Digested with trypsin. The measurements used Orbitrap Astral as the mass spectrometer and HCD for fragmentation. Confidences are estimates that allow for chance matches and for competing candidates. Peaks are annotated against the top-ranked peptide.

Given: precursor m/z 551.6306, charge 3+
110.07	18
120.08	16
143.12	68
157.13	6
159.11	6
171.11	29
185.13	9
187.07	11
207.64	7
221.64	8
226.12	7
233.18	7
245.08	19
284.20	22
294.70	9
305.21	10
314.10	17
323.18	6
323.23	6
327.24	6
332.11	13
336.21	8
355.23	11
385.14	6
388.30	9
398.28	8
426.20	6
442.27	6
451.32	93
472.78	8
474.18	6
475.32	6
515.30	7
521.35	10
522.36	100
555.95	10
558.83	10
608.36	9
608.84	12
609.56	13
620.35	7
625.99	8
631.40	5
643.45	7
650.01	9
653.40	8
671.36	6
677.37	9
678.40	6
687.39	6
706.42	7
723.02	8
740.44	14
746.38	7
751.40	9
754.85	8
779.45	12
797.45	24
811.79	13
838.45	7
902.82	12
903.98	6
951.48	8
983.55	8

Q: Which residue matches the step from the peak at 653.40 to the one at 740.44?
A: The peaks are 87.04 apart, matching serine (S) with residue mass 87.03.

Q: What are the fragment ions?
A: y1 +K(tmtpro) 451.32, y2 +A 522.36, y3 +M 653.40, y4 +S 740.44, y5 +G 797.45, y7 +SV 983.55, b2 +GI 171.11, b3 +L 284.20, b4 +A 355.23, y5-H2O 779.45, a2 143.12, a4 327.24, internal-LA-CO 157.13, internal-LA 185.13, internal-AD 187.07, internal-DE 245.08

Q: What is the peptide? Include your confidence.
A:
1. GILAADESVGSMAK(tmtpro) (prob. 0.99)

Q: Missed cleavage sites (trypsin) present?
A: Missed sites: 0.

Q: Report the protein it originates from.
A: Fructose-bisphosphate aldolase C (ALDOC, P09972), residues 29 to 42.

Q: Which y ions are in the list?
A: y1, y2, y3, y4, y5 and y7.

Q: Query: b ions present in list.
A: b2, b3 and b4.